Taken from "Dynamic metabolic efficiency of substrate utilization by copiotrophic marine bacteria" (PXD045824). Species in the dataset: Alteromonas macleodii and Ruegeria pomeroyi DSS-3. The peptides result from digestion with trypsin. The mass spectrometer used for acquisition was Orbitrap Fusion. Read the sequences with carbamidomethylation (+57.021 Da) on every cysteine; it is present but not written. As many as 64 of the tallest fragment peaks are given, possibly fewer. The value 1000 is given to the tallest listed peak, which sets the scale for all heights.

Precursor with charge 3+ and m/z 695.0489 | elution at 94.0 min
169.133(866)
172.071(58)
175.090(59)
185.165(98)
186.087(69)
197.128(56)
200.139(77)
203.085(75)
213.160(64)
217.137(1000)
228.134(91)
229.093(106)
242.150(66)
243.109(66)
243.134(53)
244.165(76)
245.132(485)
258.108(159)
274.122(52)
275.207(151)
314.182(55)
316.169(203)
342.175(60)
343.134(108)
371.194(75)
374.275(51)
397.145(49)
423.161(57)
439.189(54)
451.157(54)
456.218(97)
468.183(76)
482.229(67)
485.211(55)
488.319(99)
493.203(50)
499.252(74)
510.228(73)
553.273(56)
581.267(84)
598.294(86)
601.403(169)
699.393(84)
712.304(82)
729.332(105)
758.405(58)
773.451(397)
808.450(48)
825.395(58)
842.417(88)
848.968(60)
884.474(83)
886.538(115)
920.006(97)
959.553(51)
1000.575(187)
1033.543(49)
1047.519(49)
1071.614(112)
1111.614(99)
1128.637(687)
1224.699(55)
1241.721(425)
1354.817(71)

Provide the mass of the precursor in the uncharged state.
A neutral mass of 2082.125 Da follows from (m/z − 1.00728) × 3.

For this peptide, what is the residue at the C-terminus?
Lysine, written K.

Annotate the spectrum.
275.207 → y2
374.275 → y3
488.319 → y4
601.403 → y5
773.451 → y7
886.538 → y8
1000.575 → y9
1071.614 → y10
1128.637 → y11
1241.721 → y12
848.968 → y17^2+
920.006 → y19^2+
245.132 → b2
316.169 → b3
729.332 → b8
842.417 → b9
1111.614 → y11-NH3
1224.699 → y12-NH3
712.304 → b8-NH3
825.395 → b9-NH3
217.137 → a2
172.071 → int. NG
175.090 → int. MA-CO
186.087 → int. AN
200.139 → int. NI-CO
203.085 → int. MA
228.134 → int. NI
229.093 → int. NGG
242.150 → int. LGA
243.109 → int. ANG
274.122 → int. MAA
342.175 → int. GGNI
343.134 → int. NGGN

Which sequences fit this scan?
IMAANGGNILGANIGDLNVKK, almost certain

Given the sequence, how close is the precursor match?
Compared with the calculated m/z (695.0491), the error amounts to -0.3 ppm.

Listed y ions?
y2, y3, y4, y5, y7, y8, y9, y10, y11, y12, y17 and y19.